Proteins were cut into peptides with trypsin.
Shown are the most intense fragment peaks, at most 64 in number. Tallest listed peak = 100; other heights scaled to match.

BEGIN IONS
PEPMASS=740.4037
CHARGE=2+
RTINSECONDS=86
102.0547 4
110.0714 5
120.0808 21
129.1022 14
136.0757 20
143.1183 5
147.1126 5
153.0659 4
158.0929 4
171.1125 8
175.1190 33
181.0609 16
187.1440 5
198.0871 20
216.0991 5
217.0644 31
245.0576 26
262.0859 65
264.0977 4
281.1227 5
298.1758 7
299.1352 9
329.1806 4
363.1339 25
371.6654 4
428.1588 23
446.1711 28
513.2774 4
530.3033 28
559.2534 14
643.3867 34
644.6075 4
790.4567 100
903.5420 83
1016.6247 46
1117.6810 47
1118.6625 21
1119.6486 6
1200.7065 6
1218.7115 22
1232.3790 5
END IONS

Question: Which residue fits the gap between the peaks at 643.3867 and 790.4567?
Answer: Observed difference: 147.0700. Matching residue: phenylalanine (F). Residue mass: 147.0684.

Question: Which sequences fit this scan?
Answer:
  M(ox)NTTLIFINQIR (confident)

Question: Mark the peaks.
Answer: immonium F = 120.0808, y(1)-NH3 = 158.0929, y(1) = 175.1190, b(2)-CH4SO = 198.0871, internal NT = 216.0991, b(2)-NH3 = 245.0576, b(2) = 262.0859, b(3)-CH4SO = 299.1352, b(3) = 363.1339, b(4)-H2O = 446.1711, y(4)-NH3 = 513.2774, y(4) = 530.3033, b(5)-H2O = 559.2534, y(5) = 643.3867, y(6) = 790.4567, y(7) = 903.5420, y(8) = 1016.6247, y(9) = 1117.6810, y(10)-H2O = 1200.7065, y(10) = 1218.7115

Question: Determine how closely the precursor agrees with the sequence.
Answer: That is an error of +0.9 ppm, since the calculated m/z is 740.4030.

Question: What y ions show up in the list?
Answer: y1, y4, y5, y6, y7, y8, y9 and y10.

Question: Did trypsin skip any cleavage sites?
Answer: No missed cleavages.